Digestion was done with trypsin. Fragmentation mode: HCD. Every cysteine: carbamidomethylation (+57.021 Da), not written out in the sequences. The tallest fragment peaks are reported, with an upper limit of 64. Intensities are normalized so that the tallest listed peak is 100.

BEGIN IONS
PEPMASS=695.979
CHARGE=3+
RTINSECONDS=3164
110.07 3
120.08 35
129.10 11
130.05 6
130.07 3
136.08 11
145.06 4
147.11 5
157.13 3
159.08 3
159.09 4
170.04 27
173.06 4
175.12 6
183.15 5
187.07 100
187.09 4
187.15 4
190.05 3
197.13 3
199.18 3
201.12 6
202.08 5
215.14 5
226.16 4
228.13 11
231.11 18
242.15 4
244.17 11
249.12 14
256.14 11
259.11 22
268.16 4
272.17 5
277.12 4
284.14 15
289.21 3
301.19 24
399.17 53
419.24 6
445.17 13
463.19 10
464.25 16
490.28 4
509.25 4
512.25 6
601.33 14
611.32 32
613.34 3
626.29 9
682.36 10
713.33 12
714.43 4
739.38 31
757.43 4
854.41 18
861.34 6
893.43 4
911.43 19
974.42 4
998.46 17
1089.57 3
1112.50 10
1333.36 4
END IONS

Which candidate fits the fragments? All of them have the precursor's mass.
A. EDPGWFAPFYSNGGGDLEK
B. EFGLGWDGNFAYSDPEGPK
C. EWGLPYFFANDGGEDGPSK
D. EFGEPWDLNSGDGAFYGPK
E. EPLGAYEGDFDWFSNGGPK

D. In terms of matched b and y ions, the counts are 1 for A, 4 for B, 3 for C, 15 for D and 3 for E.

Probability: 99%
Assignments: 120.08 immonium F, 129.10 y1-H2O, 136.08 immonium Y, 145.06 internal-SG, 147.11 y1, 159.08 internal-GE-CO, 159.09 immonium W, 173.06 internal-GD, 187.07 internal-GE, 202.08 internal-NS, 226.16 y2-H2O, 228.13 internal-LN, 244.17 y2, 249.12 a2, 256.14 internal-PW-CO, 259.11 b2-H2O, 277.12 b2, 284.14 internal-PW, 301.19 y3, 399.17 internal-PWD, 445.17 b4-H2O, 463.19 b4, 464.25 y4, 512.25 internal-PWDL, 611.32 y5, 626.29 internal-PWDLN, 682.36 y6, 713.33 internal-PWDLNS, 739.38 y7, 854.41 y8, 861.34 b7, 911.43 y9, 974.42 b8, 998.46 y10, 1112.50 y11